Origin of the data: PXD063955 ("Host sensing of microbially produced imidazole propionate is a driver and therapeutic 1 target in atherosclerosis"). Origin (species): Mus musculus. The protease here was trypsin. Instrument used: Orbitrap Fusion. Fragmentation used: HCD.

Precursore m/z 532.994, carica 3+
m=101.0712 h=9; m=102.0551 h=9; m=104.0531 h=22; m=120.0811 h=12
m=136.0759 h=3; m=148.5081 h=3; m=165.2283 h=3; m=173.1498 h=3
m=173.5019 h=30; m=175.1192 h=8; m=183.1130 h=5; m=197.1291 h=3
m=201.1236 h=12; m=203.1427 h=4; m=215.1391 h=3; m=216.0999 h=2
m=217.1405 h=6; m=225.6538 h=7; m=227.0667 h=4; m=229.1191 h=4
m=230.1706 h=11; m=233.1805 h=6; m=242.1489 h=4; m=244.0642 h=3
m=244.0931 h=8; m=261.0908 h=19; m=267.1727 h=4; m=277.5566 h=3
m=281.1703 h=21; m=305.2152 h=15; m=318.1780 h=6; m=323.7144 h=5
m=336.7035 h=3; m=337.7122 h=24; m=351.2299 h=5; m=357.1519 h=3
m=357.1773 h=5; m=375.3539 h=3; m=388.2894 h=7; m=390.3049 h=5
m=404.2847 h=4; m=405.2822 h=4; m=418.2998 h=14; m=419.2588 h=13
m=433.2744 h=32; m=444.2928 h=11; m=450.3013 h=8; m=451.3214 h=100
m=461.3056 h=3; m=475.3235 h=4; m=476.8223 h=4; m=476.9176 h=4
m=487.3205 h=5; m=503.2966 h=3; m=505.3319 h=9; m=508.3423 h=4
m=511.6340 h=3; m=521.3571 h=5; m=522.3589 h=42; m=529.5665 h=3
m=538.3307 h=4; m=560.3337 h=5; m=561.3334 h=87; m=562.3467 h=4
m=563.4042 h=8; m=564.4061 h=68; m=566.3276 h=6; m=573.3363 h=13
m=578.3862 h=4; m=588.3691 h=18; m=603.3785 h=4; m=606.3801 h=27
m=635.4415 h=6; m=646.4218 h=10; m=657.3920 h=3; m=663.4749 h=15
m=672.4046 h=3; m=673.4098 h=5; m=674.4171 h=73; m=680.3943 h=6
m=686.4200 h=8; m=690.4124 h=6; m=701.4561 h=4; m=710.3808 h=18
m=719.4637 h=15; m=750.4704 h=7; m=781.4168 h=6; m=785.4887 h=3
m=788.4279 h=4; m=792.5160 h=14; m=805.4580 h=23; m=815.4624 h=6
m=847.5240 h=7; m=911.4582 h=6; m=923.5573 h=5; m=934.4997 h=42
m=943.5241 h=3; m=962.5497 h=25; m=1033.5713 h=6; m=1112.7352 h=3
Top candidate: [TMTpro]-QQLMEVLK[TMTpro] (0.99)
Chemical formula: C59[13C]14H127N13[15N]4O19S | Monoisotopic mass: 1595.9566 Da | Bonds covered: 7 of 7 | Protein's organism: Mus musculus | Order not fixed by the main ion series: none
Annotation: imm Q = 101.0712, imm E = 102.0551, imm M = 104.0531, EV-CO internal = 201.1236, EV internal = 229.1191, QL internal = 242.1489, ME internal = 261.0908, tag ion = 305.2152, a1 = 405.2822, b1 = 433.2744, y1 = 451.3214, b2 = 561.3334, y2 = 564.4061, a3 = 646.4218, b3-NH3 = 657.3920, y3 = 663.4749, b3 = 674.4171, b4-NH3 = 788.4279, y4 = 792.5160, b4 = 805.4580, y5 = 923.5573, b5 = 934.4997, b6 = 1033.5713